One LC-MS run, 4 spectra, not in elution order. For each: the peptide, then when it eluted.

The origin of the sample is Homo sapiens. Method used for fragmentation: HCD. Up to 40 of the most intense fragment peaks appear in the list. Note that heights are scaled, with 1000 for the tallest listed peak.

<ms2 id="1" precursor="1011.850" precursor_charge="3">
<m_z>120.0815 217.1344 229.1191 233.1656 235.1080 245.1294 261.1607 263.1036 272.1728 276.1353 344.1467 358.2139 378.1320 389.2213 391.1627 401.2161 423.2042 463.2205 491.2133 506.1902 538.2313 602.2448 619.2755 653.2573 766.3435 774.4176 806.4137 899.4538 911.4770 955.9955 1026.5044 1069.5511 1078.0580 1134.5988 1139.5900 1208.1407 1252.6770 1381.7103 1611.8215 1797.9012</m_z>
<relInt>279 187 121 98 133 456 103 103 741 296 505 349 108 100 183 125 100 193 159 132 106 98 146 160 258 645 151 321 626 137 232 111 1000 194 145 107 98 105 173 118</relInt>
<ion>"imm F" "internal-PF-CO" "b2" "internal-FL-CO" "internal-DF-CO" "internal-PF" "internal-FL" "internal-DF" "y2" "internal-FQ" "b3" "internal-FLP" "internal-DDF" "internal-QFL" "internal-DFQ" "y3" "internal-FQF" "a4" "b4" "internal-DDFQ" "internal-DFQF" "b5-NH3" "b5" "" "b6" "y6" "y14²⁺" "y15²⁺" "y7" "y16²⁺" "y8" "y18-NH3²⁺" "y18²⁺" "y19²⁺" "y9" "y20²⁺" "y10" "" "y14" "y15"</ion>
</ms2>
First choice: LDDFQFLPFIWGSSQLIDHPYLEPR (secure, 99%)
Recorded at 60.5 min

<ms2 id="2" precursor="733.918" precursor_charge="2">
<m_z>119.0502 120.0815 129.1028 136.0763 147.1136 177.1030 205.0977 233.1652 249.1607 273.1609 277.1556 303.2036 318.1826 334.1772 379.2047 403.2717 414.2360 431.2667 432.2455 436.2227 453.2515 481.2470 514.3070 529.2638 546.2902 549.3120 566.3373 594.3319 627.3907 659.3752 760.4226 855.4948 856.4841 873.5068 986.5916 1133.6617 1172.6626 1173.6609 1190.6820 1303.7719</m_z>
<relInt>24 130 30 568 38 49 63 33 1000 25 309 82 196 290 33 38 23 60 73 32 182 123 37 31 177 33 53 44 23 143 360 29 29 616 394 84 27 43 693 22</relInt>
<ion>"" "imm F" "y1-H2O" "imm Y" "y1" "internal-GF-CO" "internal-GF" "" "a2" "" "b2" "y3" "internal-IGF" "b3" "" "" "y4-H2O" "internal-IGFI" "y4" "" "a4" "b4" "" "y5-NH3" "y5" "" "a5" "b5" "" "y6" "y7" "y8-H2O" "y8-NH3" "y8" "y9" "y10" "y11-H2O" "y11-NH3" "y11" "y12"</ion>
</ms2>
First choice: YIGFILTLNEGVK (secure, 99%)
Recorded at 52.4 min

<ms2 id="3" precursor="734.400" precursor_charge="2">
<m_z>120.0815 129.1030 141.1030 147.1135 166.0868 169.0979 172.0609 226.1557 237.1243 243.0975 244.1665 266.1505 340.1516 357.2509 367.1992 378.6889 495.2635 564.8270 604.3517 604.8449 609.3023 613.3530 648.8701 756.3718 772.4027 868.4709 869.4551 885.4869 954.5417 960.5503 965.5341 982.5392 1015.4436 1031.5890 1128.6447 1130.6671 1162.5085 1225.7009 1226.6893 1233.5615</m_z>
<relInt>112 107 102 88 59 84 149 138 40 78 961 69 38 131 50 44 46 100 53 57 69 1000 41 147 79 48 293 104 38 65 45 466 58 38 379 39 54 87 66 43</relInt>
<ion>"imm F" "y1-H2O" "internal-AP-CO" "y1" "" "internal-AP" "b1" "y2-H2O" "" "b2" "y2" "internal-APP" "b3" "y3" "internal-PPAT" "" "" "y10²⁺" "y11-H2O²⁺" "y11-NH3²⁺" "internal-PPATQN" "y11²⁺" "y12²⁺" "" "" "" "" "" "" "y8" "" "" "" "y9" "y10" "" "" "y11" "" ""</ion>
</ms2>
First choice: [Acetyl]-EAPPATQNFIIPK (secure, 99%)
Recorded at 44.8 min

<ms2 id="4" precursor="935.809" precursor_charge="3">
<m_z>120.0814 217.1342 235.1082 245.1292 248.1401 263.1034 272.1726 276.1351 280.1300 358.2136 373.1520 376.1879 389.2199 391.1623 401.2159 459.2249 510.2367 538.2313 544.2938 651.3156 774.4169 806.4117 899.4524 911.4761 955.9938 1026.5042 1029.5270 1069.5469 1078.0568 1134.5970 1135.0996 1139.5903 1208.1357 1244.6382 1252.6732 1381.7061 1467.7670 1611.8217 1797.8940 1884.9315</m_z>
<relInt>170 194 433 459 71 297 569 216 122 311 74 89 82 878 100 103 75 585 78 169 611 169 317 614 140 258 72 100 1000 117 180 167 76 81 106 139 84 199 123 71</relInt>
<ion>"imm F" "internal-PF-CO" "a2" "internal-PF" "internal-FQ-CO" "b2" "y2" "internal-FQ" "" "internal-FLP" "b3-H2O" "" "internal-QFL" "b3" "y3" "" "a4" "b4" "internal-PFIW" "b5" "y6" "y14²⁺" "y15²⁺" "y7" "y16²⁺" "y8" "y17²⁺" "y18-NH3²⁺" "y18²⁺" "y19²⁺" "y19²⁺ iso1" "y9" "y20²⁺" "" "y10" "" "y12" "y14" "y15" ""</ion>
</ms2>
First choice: DFQFLPFIWGSSQLIDHPYLEPR (secure, 99%)
Recorded at 60.5 min